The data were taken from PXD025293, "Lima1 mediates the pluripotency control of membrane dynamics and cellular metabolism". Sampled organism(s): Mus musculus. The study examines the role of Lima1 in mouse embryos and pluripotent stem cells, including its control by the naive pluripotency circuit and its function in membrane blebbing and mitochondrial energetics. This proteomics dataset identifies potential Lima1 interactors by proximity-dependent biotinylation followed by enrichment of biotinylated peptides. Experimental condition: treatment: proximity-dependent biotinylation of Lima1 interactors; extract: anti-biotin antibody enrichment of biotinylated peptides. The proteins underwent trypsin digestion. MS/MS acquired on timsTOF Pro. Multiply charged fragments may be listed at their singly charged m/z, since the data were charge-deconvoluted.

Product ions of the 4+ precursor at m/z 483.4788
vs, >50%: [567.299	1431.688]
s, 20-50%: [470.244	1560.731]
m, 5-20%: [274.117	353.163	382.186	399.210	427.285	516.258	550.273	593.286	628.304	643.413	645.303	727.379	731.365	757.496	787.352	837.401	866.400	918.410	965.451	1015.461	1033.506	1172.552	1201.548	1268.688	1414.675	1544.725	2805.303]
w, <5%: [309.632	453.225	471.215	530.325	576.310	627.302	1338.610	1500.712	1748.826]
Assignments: 399.21 -> y3 +HSR, 470.24 -> y4 +A, 567.30 -> y5 +P, 1431.69 -> y11, 1560.73 -> y12 +E, 1015.46 -> b8, 1201.55 -> b9 +W, 382.19 -> y3-17, 550.27 -> y5-17, 353.16 -> b3-18, 274.12 -> internal SW, 516.26 -> internal PFRD
ID: PSWEPFRDWYPAHSR
Posterior probability: 0.99
Modifications: none | Elemental formula: C91H119N25O23 | Theoretical neutral mass: 1929.8911 Da | Mass error: -2.6 ppm | Share of listed intensity explained: 62% | Cleavages seen: 7 of 14 | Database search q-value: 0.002 | Species: Mus musculus | Termini: one end was not made by the enzyme | Stretches of unproven order: P1-W3, P5-D8, H13-R15